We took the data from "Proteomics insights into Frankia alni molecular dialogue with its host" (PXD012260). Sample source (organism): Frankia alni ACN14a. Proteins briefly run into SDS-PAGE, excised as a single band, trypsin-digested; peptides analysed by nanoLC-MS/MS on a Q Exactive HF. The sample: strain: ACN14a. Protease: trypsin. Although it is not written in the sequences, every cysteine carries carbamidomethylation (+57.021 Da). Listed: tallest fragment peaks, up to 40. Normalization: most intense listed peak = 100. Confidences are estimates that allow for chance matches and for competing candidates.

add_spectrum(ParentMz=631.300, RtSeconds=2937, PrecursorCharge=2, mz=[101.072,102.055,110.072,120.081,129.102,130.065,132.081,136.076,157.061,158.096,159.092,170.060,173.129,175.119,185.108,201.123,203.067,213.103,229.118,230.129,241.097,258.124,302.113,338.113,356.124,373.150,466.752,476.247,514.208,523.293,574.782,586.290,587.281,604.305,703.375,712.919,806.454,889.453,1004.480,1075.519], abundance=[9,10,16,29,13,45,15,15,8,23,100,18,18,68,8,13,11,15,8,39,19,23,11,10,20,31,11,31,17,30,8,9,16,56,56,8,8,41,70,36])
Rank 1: WADWVQSVDR
Match confidence: very strong
PTMs: none; Calculated mass: 1260.5887 Da; Intensity explained: 60%; Backbone bonds with an ion: 7 of 9; Source protein: Pyridoxal phosphate homeostasis protein (FRAAL2202, Q0RNN5)
Peak assignments:
immonium W 159.092
y8 1004.480
y1 175.119
y6 703.375
y5 604.305
y7 889.453
a2 230.129
y9 1075.519
y4 476.247
b3 373.150
b2 258.124
y5-NH3 587.281
internal DW 302.113
y5-H2O 586.290
immonium Q 101.072